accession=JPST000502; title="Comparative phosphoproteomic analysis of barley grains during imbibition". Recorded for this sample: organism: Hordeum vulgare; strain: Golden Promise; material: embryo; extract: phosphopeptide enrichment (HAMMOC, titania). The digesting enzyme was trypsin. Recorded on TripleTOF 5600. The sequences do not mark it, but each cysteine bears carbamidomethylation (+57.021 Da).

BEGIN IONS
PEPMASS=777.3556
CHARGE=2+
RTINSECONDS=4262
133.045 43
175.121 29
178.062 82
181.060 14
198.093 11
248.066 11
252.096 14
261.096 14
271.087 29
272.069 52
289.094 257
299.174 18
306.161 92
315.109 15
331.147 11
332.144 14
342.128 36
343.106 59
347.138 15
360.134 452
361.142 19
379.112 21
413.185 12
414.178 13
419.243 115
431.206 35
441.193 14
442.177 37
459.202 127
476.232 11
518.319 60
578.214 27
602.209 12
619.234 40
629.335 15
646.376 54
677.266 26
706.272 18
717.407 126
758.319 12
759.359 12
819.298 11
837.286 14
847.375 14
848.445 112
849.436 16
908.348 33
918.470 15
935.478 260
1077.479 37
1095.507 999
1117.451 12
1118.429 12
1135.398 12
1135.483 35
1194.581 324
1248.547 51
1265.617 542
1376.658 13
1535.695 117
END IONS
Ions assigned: 133.045 (a1), 175.121 (y1), 271.087 (b2-18), 272.069 (b2-17), 289.094 (b2), 299.174 (internal QAV), 306.161 (y2), 332.144 (a3), 342.128 (b3-18), 343.106 (b3-17), 347.138 (internal VCS), 360.134 (b3), 379.112 (internal CSM), 419.243 (y3), 431.206 (a4), 441.193 (b4-18), 442.177 (b4-17), 459.202 (b4), 518.319 (y4), 602.209 (b5-17), 619.234 (b5), 629.335 (y5-17), 646.376 (y5), 706.272 (b6), 717.407 (y6), 819.298 (b7-18), 848.445 (y7), 908.348 (b8), 918.470 (y8-17), 935.478 (y8), 1077.479 (y9-18), 1095.507 (y9), 1117.451 (b10-18), 1118.429 (b10-17), 1135.483 (b10), 1194.581 (y10), 1248.547 (b11), 1265.617 (y11), 1376.658 (y12-17)
Putative peptide: CQAVCSMAQVIMR (confident, 99%)
Modified residues: only the fixed ones
Calculated monoisotopic mass: 1552.6982 Da
Share of listed intensity explained: 90%
Bonds covered: 11 of 12
Measured neutral mass: 1552.697 Da
Order not fixed by the main ion series: C1-Q2